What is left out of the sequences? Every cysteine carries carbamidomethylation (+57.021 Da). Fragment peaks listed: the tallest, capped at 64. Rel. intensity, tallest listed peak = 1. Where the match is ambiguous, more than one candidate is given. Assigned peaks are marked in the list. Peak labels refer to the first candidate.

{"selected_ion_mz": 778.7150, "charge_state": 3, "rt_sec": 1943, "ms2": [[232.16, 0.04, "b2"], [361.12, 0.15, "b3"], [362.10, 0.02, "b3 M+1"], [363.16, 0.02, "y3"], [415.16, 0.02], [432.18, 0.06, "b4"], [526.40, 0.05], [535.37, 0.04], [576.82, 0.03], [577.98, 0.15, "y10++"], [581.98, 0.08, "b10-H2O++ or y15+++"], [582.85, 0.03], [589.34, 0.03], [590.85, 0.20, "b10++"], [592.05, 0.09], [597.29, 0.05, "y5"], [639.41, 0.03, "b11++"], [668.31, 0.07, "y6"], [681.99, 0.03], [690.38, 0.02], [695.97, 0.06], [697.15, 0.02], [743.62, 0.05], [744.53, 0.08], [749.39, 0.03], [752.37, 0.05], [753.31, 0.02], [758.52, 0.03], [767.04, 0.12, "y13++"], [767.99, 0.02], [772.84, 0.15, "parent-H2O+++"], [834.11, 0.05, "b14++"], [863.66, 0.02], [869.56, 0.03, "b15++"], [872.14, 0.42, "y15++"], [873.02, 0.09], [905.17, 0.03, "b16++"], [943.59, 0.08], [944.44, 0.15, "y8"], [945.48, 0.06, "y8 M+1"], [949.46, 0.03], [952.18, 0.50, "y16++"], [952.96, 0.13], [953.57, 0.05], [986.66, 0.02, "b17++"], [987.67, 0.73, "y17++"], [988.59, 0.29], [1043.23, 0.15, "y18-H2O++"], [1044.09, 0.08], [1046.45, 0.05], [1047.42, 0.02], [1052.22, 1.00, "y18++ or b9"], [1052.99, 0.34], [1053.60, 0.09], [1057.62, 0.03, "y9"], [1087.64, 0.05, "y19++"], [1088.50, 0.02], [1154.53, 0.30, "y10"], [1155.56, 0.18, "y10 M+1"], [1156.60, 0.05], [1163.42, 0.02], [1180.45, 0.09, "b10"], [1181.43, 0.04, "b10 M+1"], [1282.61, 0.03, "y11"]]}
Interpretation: CAEACPIHLQPLYLAAYSEK
Certainty: secure
Also possible: none found
Mods: only the fixed ones; Calculated monoisotopic mass: 2333.1184 Da; Share of listed intensity explained: 71%; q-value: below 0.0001; Order not fixed by the main ion series: P6-I7, H8-L9, Y13-L14, S18-K20

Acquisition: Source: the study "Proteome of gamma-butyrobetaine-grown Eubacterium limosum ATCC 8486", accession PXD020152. Organism: Eubacterium limosum. Sample details: strain: ATCC 8486; genome: CP019962.1; material: cells; treatment: gamma-butyrobetaine as growth substrate; dose: 50 mM; medium: defined anaerobic low salt medium. Enzyme: trypsin. Measurements were performed with Orbitrap Fusion as the instrument. Expect fragment mass errors of up to 0.5 m/z.